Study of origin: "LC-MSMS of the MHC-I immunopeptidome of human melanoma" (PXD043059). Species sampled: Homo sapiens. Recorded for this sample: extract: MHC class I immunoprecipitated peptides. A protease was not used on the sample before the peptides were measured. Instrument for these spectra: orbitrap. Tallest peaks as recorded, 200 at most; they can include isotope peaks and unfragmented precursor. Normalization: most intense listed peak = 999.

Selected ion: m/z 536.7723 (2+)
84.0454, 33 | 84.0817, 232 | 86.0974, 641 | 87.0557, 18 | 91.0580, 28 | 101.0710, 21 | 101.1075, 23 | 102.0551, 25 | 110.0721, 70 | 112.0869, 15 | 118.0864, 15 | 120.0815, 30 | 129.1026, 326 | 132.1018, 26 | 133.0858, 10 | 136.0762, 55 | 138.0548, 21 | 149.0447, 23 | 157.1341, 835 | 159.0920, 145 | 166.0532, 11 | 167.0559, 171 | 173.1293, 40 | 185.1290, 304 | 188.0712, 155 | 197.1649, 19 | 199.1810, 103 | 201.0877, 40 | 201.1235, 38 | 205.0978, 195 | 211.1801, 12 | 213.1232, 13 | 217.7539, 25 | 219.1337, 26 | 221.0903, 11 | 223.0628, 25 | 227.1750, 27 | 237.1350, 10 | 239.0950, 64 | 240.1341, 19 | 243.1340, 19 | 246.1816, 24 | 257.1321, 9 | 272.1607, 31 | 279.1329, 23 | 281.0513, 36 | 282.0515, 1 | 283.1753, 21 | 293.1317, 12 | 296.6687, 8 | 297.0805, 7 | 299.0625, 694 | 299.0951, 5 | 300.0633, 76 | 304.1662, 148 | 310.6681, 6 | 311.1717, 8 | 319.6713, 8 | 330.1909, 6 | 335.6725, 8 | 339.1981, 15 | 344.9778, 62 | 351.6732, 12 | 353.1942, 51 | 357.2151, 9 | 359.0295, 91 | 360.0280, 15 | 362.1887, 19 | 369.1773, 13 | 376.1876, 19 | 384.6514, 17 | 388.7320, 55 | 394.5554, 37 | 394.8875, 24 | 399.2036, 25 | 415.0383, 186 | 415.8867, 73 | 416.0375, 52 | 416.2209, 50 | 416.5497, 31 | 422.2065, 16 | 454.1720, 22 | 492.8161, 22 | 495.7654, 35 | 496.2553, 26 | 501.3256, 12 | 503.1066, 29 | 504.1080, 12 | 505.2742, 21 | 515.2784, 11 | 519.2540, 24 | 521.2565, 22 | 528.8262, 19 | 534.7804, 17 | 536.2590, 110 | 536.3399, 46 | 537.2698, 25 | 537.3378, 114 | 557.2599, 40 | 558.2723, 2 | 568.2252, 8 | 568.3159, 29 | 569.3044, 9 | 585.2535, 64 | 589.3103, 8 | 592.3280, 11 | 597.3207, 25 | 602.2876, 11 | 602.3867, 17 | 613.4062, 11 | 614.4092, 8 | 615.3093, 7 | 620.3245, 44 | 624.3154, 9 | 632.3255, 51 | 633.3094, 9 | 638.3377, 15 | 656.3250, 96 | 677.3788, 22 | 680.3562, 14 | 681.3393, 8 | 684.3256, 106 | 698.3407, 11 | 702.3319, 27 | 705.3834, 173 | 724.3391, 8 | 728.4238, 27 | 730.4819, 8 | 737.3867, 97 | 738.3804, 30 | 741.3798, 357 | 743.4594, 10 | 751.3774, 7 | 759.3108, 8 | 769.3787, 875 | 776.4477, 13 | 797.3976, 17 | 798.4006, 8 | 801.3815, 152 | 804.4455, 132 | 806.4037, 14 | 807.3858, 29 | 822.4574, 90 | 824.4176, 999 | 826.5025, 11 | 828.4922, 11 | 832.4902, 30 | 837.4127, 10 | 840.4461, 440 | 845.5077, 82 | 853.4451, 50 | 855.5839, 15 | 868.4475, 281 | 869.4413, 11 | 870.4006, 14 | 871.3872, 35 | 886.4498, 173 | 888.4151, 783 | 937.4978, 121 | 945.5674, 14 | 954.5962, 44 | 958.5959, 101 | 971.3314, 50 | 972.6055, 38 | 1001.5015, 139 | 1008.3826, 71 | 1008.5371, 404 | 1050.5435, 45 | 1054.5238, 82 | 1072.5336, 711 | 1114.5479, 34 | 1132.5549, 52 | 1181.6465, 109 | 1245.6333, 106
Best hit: ALSGM(ox)RHVW - 99%
Monoisotopic mass: 1071.5284 Da
Bonds covered: 7 of 8
Source protein: tRNA (guanine(6)-N(2))-methyltransferase THUMP3 (THUMPD3, Q9BV44)
Observed mass: 1071.530 Da
Stretches of unproven order: G4-M5
Identified fragments:
| m/z | ion |
|---|---|
| 86.0974 | imm(L/I) |
| 110.0721 | imm(H) |
| 112.0869 | imm(R-NH3) |
| 157.1341 | a2 |
| 159.0920 | imm(W) |
| 185.1290 | b2 |
| 205.0978 | y1 |
| 272.1607 | b3 |
| 304.1662 | y2 |
| 311.1717 | b4-H2O |
| 376.1876 | b7-H2O^2 |
| 597.3207 | y4 |
| 632.3255 | b6 |
| 705.3834 | b7-CH4SO |
| 737.3867 | y6-CH4SO |
| 741.3798 | a7 |
| 769.3787 | b7 |
| 801.3815 | y6 |
| 804.4455 | b8-CH4SO |
| 824.4176 | y7-CH4SO |
| 868.4475 | b8 |
| 870.4006 | y7-H2O |
| 871.3872 | y7-NH3 |
| 888.4151 | y7 |
| 937.4978 | y8-CH4SO |
| 1001.5015 | y8 |
| 1072.5336 | precursor |